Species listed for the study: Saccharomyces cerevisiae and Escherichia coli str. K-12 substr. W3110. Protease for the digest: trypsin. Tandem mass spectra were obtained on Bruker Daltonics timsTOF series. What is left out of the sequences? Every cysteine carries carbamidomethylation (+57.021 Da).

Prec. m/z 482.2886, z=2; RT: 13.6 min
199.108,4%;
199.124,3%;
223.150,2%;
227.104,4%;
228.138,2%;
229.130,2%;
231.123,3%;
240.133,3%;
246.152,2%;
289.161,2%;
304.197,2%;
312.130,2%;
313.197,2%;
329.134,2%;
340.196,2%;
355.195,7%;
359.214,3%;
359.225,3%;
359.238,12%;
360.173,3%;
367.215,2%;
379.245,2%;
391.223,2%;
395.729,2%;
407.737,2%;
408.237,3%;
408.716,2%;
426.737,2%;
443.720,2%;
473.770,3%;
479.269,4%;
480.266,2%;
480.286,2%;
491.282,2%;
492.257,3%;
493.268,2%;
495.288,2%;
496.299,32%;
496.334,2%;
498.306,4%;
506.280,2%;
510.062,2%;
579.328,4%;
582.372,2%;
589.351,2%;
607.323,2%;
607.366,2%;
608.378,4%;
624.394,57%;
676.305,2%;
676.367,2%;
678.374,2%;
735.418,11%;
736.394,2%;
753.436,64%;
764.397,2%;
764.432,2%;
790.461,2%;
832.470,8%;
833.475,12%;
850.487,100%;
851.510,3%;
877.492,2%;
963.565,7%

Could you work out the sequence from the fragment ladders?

Since the precursor at m/z 482.2886 has charge 2+, its neutral mass is 962.563 Da.

Starting from water plus a proton (19.018), the y series reads from the C-terminus:
y2 246.152: +227.134 = a gap, perhaps A + R, or L/I + N, or Q + V
y3 359.238: +113.086 = L/I
y4 496.299: +137.061 = H
y5 624.394: +128.095 = K
y6 753.436: +129.042 = E
y7 850.487: +97.051 = P
Last y ion to whole peptide (MH+): 113.08 = L/I

Reading, N- to C-terminus: LPEKHL[gap 227.134] (unresolved stretches are given as masses). L = Leu or Ile.

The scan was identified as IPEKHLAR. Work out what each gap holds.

227.134: AR, 227.138 by calculation
Its calculated mass is 962.566 Da, and the precursor gives 962.563.

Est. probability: 99%
Peak labels:
- 850.487: y7
- 753.436: y6
- 624.394: y5
- 496.299: y4
- 359.238: y3
- 735.418: y6-H2O
- 832.470: y7-H2O
- 355.195: PEK internal
- 963.565: prec
- 199.108: PE-CO internal
- 227.104: PE internal
- 479.269: y4-NH3
- 492.257: PEKH internal
- 473.770: prec-NH3^2
- 379.245: KHL internal
- 607.366: y5-NH3
- 246.152: y2
- 229.130: y2-NH3